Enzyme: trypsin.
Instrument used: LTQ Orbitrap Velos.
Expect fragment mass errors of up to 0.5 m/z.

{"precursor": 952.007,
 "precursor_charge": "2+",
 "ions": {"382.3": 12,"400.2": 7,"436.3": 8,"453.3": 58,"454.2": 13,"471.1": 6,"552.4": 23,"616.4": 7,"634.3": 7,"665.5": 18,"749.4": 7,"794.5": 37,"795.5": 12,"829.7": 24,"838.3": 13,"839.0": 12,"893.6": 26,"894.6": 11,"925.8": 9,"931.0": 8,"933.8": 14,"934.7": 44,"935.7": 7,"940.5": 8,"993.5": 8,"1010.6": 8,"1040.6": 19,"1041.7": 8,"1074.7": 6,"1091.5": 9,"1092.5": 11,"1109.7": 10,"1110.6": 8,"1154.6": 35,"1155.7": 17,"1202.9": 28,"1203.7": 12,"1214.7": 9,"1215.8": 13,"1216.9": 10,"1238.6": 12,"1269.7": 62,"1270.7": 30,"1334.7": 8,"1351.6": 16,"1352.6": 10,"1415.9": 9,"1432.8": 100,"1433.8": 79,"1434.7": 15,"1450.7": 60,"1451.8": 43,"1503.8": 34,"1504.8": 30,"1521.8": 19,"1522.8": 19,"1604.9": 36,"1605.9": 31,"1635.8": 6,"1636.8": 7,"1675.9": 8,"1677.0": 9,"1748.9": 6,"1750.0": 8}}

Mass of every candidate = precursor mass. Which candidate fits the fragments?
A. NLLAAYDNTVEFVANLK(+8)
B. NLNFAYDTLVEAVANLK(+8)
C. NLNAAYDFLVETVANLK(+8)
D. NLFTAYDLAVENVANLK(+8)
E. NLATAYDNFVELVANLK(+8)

It's E: NLATAYDNFVELVANLK(+8). A count of matched b and y ions gives 11 for A, 11 for B, 11 for C, 12 for D and 26 for E.

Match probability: 0.99
Peaks accounted for: 382.3 = y3; 400.2 = b4; 436.3 = y4-NH3; 453.3 = y4; 471.1 = b5; 552.4 = y5; 616.4 = b6-H2O; 634.3 = b6; 665.5 = y6; 749.4 = b7; 794.5 = y7; 795.5 = y7 13C; 829.7 = y15-H2O²⁺; 893.6 = y8; 894.6 = y8 13C; 993.5 = b9-NH3; 1010.6 = b9; 1040.6 = y9; 1041.7 = y9 13C; 1091.5 = b10-H2O; 1092.5 = b10-NH3; 1154.6 = y10; 1155.7 = y10 13C; 1238.6 = b11; 1269.7 = y11; 1270.7 = y11 13C; 1334.7 = b12-NH3; 1351.6 = b12; 1352.6 = b12 13C; 1432.8 = y12; 1433.8 = y12 13C; 1450.7 = b13; 1451.8 = b13 13C; 1503.8 = y13; 1504.8 = y13 13C; 1521.8 = b14; 1522.8 = b14 13C; 1604.9 = y14; 1605.9 = y14 13C; 1635.8 = b15; 1636.8 = b15 13C; 1675.9 = y15; 1677.0 = y15 13C; 1748.9 = b16; 1750.0 = b16 13C